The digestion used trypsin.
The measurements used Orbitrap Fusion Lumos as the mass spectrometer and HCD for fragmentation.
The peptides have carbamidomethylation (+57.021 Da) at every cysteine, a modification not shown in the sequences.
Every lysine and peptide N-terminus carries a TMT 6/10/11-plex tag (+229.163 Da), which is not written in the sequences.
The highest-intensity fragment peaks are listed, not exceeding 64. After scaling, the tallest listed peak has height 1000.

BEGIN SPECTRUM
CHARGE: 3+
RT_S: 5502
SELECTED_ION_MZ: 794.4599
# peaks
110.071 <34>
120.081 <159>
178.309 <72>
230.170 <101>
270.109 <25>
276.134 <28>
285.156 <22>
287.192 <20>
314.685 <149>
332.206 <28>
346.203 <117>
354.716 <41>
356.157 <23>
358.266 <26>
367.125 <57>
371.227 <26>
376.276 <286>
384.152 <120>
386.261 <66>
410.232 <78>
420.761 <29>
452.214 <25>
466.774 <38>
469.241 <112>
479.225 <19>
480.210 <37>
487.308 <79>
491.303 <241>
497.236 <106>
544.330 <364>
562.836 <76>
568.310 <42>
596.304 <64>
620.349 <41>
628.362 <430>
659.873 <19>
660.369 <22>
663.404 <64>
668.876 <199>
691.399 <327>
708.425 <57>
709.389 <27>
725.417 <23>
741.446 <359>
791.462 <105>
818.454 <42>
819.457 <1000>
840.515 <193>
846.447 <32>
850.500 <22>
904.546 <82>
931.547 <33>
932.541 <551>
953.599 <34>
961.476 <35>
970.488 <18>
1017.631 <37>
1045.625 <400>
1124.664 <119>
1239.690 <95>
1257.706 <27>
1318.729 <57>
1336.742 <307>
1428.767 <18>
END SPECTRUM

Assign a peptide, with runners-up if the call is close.
GVTGFQILPN(deam)GNIVLHDK, probability 99%

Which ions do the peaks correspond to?
819.46 [b6+] | 932.54 [b7+] | 628.36 [y3+] | 1045.63 [b8+] | 544.33 [b4+] | 741.45 [y4+] | 691.40 [b5+] | 1336.74 [y10+] | 376.28 [y1+] | 491.30 [y2+] | 668.88 [y10++] | 840.52 [y5+] | 120.08 [imm. F] | 314.69 [y3++] | 384.15 [int PN(deam)GN] | 1124.66 [y8+] | 497.24 [int PN(deam)GNI] | 791.46 [a6+] | 230.17 [tag ion] | 1239.69 [y9+] | 904.55 [a7+] | 487.31 [b3+] | 562.84 [y8++] | 386.26 [b2+] | 596.30 [int PN(deam)GNIV] | 663.40 [a5+] | 1318.73 [y10-H2O+] | 620.35 [y9++] | 1017.63 [a8+] | 953.60 [y6+] | 110.07 [imm. H] | 420.76 [y5++] | 276.13 [int FQ] | 1257.71 [b10+] | 358.27 [a2+] | 371.23 [y4++] | 270.11 [int PN(deam)G] | 725.42 [y11++] | 660.37 [y10-NH3++] | 285.16 [int GNI] | 287.19 [b1+] | 659.87 [y10-H2O++] | 1428.77 [b12+]

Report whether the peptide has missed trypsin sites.
No site was missed.

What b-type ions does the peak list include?
b1, b2, b3, b4, b5, b6, b7, b8, b10 and b12.

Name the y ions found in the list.
y1, y2, y3, y4, y5, y6, y8, y9, y10 and y11.